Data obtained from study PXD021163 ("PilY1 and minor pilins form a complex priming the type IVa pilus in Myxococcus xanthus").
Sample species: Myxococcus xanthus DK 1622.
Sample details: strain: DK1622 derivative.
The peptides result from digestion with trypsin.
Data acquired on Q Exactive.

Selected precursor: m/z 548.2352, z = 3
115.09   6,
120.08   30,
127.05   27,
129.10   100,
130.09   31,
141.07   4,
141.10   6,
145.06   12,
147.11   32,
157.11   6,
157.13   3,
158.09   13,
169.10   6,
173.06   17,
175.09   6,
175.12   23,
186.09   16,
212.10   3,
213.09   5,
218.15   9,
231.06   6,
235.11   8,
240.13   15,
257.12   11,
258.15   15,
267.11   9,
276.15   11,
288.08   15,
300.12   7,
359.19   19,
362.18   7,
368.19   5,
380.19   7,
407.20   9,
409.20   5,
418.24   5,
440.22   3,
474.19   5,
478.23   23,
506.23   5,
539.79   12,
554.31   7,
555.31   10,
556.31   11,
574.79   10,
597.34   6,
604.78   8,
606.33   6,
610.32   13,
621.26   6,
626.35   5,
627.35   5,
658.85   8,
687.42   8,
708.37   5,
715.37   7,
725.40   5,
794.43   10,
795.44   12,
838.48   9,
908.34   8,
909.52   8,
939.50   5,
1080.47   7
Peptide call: GDDFKDDDEKAMEK - 99%
Mods: none
Molecular formula: C67H103N17O29S
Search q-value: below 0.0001
Source protein: Ribosomal protein L32p (MXAN_4774, Q1D337)
Residues: 99-112
Protein's organism: Myxococcus xanthus
Order not fixed by the main ion series: G1-D2
Ions assigned: 147.11 -> y1, 276.15 -> y2, 407.20 -> y3, 478.23 -> y4, 606.33 -> y5, 368.19 -> y6^2+, 1080.47 -> y9, 604.78 -> y10^2+, 173.06 -> b2, 288.08 -> b3, 908.34 -> b8, 129.10 -> y1-H2O, 130.09 -> y1-NH3, 258.15 -> y2-H2O, 359.19 -> y6-H2O^2+, 145.06 -> a2, 474.19 -> internal KDDD, 506.23 -> internal DDFK, 120.08 -> imm(F)